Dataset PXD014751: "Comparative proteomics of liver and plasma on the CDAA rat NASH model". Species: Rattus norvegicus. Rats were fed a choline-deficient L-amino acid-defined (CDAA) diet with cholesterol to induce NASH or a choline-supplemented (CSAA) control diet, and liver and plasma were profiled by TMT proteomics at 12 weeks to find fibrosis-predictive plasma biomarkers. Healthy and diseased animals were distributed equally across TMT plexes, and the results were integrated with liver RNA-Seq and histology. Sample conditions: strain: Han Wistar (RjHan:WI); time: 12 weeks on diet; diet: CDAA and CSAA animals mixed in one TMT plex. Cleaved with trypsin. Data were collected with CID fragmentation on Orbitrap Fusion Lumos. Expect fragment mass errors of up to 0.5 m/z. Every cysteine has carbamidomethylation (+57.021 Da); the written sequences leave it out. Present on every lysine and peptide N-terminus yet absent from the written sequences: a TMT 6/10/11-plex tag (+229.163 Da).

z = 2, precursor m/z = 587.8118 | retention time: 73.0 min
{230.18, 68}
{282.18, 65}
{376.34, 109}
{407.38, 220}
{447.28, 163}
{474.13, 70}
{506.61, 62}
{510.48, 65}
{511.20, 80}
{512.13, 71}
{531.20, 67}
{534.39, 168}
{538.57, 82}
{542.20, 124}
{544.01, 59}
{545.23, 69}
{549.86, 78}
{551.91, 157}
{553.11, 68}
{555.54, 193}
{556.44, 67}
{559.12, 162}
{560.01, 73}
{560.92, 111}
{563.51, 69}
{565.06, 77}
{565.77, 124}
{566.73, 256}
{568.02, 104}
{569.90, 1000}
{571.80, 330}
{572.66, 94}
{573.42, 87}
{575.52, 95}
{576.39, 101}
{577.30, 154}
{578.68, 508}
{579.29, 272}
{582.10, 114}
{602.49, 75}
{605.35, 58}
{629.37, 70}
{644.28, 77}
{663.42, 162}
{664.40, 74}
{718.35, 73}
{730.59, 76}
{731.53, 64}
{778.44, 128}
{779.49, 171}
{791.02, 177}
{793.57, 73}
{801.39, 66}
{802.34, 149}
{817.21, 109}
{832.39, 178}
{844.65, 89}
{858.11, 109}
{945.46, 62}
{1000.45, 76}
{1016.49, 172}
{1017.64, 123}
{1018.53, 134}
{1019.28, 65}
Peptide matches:
- TGCGINPAR | 95%
Calculated monoisotopic mass: 1173.6127 Da | Precursor error: -3.1 ppm | Bonds covered: 5 of 8 | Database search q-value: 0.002 | From protein: Aquaporin-1 (Aqp1, P29975) | Location: 187-195
Interpreted peaks: 569.90 [y5]; 844.65 [y8]; 605.35 [b4]; 718.35 [b5]; 832.39 [b6]; 1000.45 [b8]; 578.68 [p-18(2+)]